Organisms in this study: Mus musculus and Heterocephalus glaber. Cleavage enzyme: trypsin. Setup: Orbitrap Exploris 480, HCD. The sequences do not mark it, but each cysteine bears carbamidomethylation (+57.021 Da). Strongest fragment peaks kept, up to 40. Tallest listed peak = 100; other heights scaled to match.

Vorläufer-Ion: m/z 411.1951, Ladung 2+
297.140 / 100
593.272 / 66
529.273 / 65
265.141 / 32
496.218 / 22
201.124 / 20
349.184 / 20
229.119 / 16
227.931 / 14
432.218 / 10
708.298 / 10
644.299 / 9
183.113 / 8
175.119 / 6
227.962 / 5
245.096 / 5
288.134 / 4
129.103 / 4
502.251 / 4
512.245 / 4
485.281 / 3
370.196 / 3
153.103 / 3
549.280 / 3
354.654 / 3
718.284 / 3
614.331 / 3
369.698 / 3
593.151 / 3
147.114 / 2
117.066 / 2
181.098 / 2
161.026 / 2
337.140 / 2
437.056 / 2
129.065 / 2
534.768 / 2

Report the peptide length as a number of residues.
The peptide is 7 residues long.

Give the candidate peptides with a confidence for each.
IDPM(+15.99)SSR
Posterior probability: 0.98
Lower-ranked matches: none

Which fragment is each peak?
175.119 -> y1 | 201.124 -> a2 | 229.119 -> b2 | 245.096 -> internal-PM(+15.99) | 265.141 -> y5-CH4SO(2+) | 288.134 -> y5-H2O(2+) | 297.140 -> y5(2+) | 349.184 -> y3 | 354.654 -> y6(2+) | 432.218 -> y4-CH4SO | 496.218 -> y4 | 529.273 -> y5-CH4SO | 593.272 -> y5 | 644.299 -> y6-CH4SO | 708.298 -> y6

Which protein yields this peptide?
G protein-regulated inducer of neurite outgrowth 1 isoform X1 (Gprin1, A0AAX6NT99, Heterocephalus glaber), residues 197 to 203.